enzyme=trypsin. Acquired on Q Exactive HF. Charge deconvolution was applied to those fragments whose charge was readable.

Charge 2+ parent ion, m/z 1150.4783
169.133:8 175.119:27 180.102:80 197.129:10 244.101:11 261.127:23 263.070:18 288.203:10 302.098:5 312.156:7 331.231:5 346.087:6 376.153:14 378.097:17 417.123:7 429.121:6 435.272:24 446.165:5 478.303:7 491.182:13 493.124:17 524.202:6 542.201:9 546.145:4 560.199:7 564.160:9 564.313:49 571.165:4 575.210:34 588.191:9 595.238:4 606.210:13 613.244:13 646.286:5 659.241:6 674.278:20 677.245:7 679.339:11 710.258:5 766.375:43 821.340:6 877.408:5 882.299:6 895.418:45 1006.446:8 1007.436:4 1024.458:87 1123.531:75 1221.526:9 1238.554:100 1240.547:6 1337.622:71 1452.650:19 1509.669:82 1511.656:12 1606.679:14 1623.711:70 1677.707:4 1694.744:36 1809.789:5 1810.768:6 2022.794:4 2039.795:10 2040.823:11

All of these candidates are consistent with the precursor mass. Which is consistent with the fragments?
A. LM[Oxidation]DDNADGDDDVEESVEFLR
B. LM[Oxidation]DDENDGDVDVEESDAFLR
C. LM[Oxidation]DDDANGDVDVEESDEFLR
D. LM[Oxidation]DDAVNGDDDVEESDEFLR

Select C (LM[Oxidation]DDDANGDVDVEESDEFLR). Count of matched b and y ions: 12 for A, 8 for B, 21 for C and 15 for D.

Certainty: 99%
Ion assignments:
1238.55 → y(10)
1024.46 → y(8)
1509.67 → y(13)
1123.53 → y(9)
1337.62 → y(11)
1623.71 → y(14)
564.31 → y(4)
895.42 → y(7)
766.38 → y(6)
1694.74 → y(15)
175.12 → y(1)
435.27 → y(3)
261.13 → b(2)
1452.65 → y(12)
263.07 → internal-M[Oxidation]D
493.12 → internal-M[Oxidation]DDD
378.10 → internal-M[Oxidation]DD
376.15 → b(3)
1606.68 → y(14)-NH3
606.21 → b(5)
613.24 → b(6)-CH4SO
491.18 → b(4)
679.34 → y(5)
197.13 → b(2)-CH4SO
288.20 → y(2)
1221.53 → y(10)-NH3
588.19 → b(5)-H2O
1006.45 → y(8)-H2O
312.16 → b(3)-CH4SO
417.12 → internal-DDDA
677.25 → b(6)
659.24 → b(6)-H2O
346.09 → internal-DDD
1809.79 → y(16)
302.10 → internal-DDA
877.41 → y(7)-H2O
1677.71 → y(15)-NH3
1007.44 → y(8)-NH3
2022.79 → y(18)-NH3